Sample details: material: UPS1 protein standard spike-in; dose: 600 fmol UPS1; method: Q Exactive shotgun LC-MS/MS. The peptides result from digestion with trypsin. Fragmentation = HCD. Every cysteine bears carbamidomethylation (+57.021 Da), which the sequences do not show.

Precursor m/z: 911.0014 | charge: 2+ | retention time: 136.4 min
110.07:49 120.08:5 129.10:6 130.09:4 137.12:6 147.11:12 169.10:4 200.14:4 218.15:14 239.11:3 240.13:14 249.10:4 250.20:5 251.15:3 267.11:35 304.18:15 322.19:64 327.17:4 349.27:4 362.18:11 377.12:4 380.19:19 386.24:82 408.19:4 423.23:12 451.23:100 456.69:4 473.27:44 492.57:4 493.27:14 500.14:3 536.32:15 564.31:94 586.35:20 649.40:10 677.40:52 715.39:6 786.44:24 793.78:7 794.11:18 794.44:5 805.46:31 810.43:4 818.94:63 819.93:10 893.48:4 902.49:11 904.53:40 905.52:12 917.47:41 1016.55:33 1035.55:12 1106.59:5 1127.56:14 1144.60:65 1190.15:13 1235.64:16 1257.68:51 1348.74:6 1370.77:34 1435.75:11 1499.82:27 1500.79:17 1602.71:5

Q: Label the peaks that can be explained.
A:
| m/z | ion |
|---|---|
| 110.07 | immonium H |
| 129.10 | y1-H2O |
| 130.09 | y1-NH3 |
| 147.11 | y1 |
| 169.10 | int. PA |
| 200.14 | y2-H2O |
| 218.15 | y2 |
| 239.11 | int. HE-CO |
| 240.13 | int. PAA |
| 249.10 | int. HE-H2O |
| 251.15 | int. IH |
| 267.11 | int. HE |
| 304.18 | b3-H2O |
| 322.19 | b3 |
| 327.17 | int. SPAA |
| 362.18 | int. IHE-H2O |
| 380.19 | int. IHE |
| 386.24 | y4 |
| 423.23 | a4 |
| 451.23 | b4 |
| 473.27 | y5 |
| 493.27 | int. IHEL |
| 536.32 | a5 |
| 564.31 | b5 |
| 586.35 | y6 |
| 649.40 | a6 |
| 677.40 | b6 |
| 715.39 | y7 |
| 786.44 | y8 |
| 805.46 | b7 |
| 810.43 | y15-NH3++ |
| 818.94 | y15++ |
| 902.49 | precursor-NH3++ |
| 904.53 | b8 |
| 917.47 | y9 |
| 1016.55 | y10 |
| 1035.55 | b9 |
| 1106.59 | b10 |
| 1144.60 | y11 |
| 1235.64 | b11 |
| 1257.68 | y12 |
| 1348.74 | b12 |
| 1370.77 | y13 |
| 1435.75 | b13 |
| 1499.82 | y14 |

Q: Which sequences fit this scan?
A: AIHELIQVMAELSPAAK - high

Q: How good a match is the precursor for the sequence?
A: The m/z calculates to 911.0006, so the error is +0.9 ppm.

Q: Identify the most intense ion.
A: The ion b4 accounts for m/z 451.23: the first 4 residues (AIHE), charge 1+.

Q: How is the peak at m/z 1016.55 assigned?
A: m/z 1016.55 is identified as y10, representing the last 10 residues (VMAELSPAAK), charge 1+.

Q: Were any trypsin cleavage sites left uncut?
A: There are none.